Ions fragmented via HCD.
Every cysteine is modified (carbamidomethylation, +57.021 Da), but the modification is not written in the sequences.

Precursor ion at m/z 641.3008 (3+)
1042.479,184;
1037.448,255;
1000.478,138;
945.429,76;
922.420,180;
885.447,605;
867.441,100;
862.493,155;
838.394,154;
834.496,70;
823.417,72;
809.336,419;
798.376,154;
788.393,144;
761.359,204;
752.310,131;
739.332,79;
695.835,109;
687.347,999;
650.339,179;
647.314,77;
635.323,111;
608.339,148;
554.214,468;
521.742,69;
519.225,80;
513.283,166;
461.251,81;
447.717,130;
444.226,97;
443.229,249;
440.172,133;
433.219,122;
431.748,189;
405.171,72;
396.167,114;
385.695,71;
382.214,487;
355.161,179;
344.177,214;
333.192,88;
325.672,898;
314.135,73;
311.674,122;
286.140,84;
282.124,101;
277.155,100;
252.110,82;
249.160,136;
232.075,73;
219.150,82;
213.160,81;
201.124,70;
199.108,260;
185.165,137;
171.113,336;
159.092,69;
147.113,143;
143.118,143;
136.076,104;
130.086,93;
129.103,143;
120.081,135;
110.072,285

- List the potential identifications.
  ACAHNPTGIDPTPEQWK - 99%

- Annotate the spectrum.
  147.113 = y1; 333.192 = y2; 461.251 = y3; 687.347 = y5; 344.177 = y5(2+); 788.393 = y6; 885.447 = y7; 443.229 = y7(2+); 1000.478 = y8; 232.075 = b2; 440.172 = b4; 554.214 = b5; 752.310 = b7; 809.336 = b8; 405.171 = b8(2+); 922.420 = b9; 1037.448 = b10; 519.225 = b10(2+); 129.103 = y1-H2O; 130.086 = y1-NH3; 444.226 = y3-NH3; 385.695 = y6-H2O(2+); 867.441 = y7-H2O; 396.167 = b8-H2O(2+); 143.118 = int. GI-CO; 171.113 = int. GI; 199.108 = int. PT; 252.110 = int. HN; 286.140 = int. GID; 314.135 = int. DPT; 355.161 = int. PEQ; 110.072 = imm(H); 159.092 = imm(W)